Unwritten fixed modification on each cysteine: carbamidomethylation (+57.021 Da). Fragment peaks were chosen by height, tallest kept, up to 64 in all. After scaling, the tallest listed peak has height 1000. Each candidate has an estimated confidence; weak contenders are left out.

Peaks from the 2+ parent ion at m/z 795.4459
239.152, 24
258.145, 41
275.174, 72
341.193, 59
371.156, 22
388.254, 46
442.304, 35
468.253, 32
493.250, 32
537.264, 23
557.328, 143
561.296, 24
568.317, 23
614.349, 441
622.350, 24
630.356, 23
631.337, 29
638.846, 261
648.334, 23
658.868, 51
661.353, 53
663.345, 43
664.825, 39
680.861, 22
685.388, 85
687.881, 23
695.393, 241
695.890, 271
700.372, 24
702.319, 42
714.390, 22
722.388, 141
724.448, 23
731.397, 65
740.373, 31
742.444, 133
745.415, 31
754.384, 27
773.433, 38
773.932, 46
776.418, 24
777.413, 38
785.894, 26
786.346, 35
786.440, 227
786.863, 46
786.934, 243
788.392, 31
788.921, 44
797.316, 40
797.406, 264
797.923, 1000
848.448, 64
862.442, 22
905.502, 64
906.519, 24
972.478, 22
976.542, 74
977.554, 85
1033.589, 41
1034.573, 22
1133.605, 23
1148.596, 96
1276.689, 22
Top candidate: TVKIGDKEYPIAQK
ID confidence: 65%
Also possible: TVKIGDKYEPIAQK (30%)
The peaks leave doubt about the order of one residue pair.
Neutral mass: 1588.877 Da
Peak identities, assuming the first: 275.174 is y2 +QK, 848.448 is y7, 976.542 is y8 +K, 1148.596 is y10 +GD, 631.337 is y11²⁺ +I, 695.393 is y12²⁺ +K, 442.304 is b4, 614.349 is b6 +GD, 742.444 is b7 +K, 722.388 is b13²⁺, 258.145 is y2-NH3, 724.448 is b7-H2O, 786.440 is p-H2O²⁺, 786.934 is p-NH3²⁺, 695.890 is y12²⁺ isotope, 977.554 is y8 isotope

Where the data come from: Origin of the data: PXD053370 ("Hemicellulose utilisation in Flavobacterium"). The origin of the sample is Flavobacterium sp. F52. Experimental condition: strain: DSM2064 (UW101); material: whole cells; medium: minimal A medium with xyloglucan. The protein sample was treated with trypsin for digestion. Acquisition instrument: Orbitrap Fusion.